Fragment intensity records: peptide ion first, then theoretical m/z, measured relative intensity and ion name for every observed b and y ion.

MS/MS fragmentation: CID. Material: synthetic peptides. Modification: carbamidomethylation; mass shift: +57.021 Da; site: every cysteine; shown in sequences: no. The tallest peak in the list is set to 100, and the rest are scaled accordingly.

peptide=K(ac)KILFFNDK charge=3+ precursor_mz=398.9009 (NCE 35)
147.113 = 2 y1
262.140 = 23 y2
263.192 = 11 b4^2
299.208 = 2 b2
335.663 = 45 y5^2
336.726 = 49 b5^2
376.183 = 27 y3
392.205 = 3 y6^2
410.260 = 6 b6^2
412.292 = 13 b3
467.281 = 1 b7^2
512.795 = 2 y8^2
523.251 = 100 y4
525.376 = 35 b4
670.320 = 37 y5
672.444 = 15 b5

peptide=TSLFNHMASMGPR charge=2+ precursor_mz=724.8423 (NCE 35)
272.172 = 5 y2
302.171 = 6 b3
329.193 = 17 y3
375.175 = 2 y7^2
443.705 = 17 y8^2
449.239 = 5 b4
460.234 = 14 y4
500.726 = 19 y9^2
547.266 = 49 y5
563.282 = 5 b5
574.260 = 59 y10^2
618.303 = 87 y6
630.802 = 83 y11^2
637.786 = 3 b12^2
674.318 = 25 y12^2
700.341 = 33 b6
749.343 = 100 y7
831.382 = 35 b7
886.402 = 100 y8
902.419 = 29 b8
989.451 = 8 b9
1000.445 = 90 y9
1120.491 = 11 b10
1147.514 = 33 y10
1177.513 = 8 b11
1260.598 = 5 y11

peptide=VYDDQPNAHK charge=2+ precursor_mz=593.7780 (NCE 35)
263.139 = 23 b2
284.172 = 4 y2
347.685 = 2 y6^2
355.209 = 5 y3
378.166 = 11 b3
405.199 = 9 y7^2
462.712 = 56 y8^2
469.252 = 6 y4
493.193 = 42 b4
520.725 = 5 b9^2
544.244 = 59 y9^2
566.305 = 100 y5
621.251 = 16 b5
694.363 = 25 y6
718.304 = 1 b6
809.390 = 26 y7
832.347 = 4 b7
903.384 = 9 b8
924.417 = 79 y8
1040.443 = 16 b9
1087.480 = 4 y9

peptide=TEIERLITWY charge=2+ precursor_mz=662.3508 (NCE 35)
231.098 = 4 b2
344.182 = 1 b3
368.160 = 23 y2
469.208 = 46 y3
473.224 = 2 b4
478.774 = 2 b8^2
547.306 = 15 y8^2
571.814 = 46 b9^2
582.292 = 8 y4
611.827 = 2 y9^2
629.325 = 7 b5
695.376 = 2 y5
742.409 = 12 b6
851.477 = 4 y6
855.493 = 100 b7
956.541 = 48 b8
980.520 = 6 y7
1093.604 = 9 y8
1142.620 = 9 b9

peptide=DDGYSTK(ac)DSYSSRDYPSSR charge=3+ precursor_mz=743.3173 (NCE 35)
231.061 = 2 b2
288.083 = 6 b3
405.169 = 6 b7^2
440.717 = 2 y7^2
446.236 = 5 y4
451.146 = 5 b4
484.233 = 3 y8^2
527.749 = 6 y9^2
538.178 = 2 b5
587.730 = 2 b10^2
609.299 = 7 y5
652.797 = 8 y11^2
710.310 = 17 y12^2
724.326 = 1 y6
795.363 = 14 y13^2
809.331 = 1 b7
810.326 = 2 b14^2
845.887 = 25 y14^2
880.427 = 3 y7
889.403 = 100 y15^2
891.858 = 3 b15^2
924.358 = 1 b8
970.935 = 8 y16^2
999.445 = 14 y17^2

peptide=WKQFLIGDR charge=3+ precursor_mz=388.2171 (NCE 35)
158.094 = 3 b2^2
175.119 = 3 y1
230.629 = 33 y4^2
287.171 = 5 y5^2
290.146 = 4 y2
295.658 = 3 b4^2
315.182 = 5 b2
347.167 = 100 y3
352.200 = 92 b5^2
360.706 = 3 y6^2
408.742 = 31 b6^2
437.253 = 1 b7^2
443.240 = 1 b3
460.251 = 100 y4
488.782 = 12 y8^2
494.766 = 7 b8^2
573.336 = 7 y5
590.309 = 9 b4
703.393 = 21 b5

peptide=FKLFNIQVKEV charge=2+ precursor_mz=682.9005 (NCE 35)
276.171 = 20 b2
375.224 = 32 y3
389.255 = 14 b3
446.258 = 4 b7^2
474.292 = 14 y4
495.792 = 4 b8^2
536.323 = 12 b4
545.319 = 5 y9^2
559.840 = 11 b9^2
602.351 = 20 y5
609.366 = 62 y10^2
624.361 = 100 b10^2
650.366 = 18 b5
715.435 = 12 y6
763.450 = 32 b6
829.478 = 18 y7
891.509 = 14 b7
976.546 = 36 y8
990.577 = 48 b8
1089.630 = 43 y9
1118.672 = 29 b9

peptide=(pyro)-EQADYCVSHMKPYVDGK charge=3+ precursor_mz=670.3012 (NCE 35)
204.134 = 8 y2
240.098 = 13 b2
311.135 = 10 b3
319.161 = 2 y3
339.676 = 2 y6^2
403.724 = 1 y7^2
418.230 = 1 y4
426.162 = 22 b4
469.244 = 3 y8^2
537.774 = 5 y9^2
581.293 = 17 y5
589.225 = 9 b5
630.824 = 10 y11^2
678.346 = 18 y6
710.839 = 56 y12^2
749.256 = 3 b6
792.371 = 69 y13^2
796.337 = 1 b13^2
806.441 = 2 y7
849.884 = 47 y14^2
885.403 = 40 y15^2
903.385 = 100 b15^2
931.895 = 2 b16^2
937.481 = 2 y8
1072.415 = 2 b9
1074.540 = 1 y9
1203.456 = 3 b10
1331.551 = 4 b11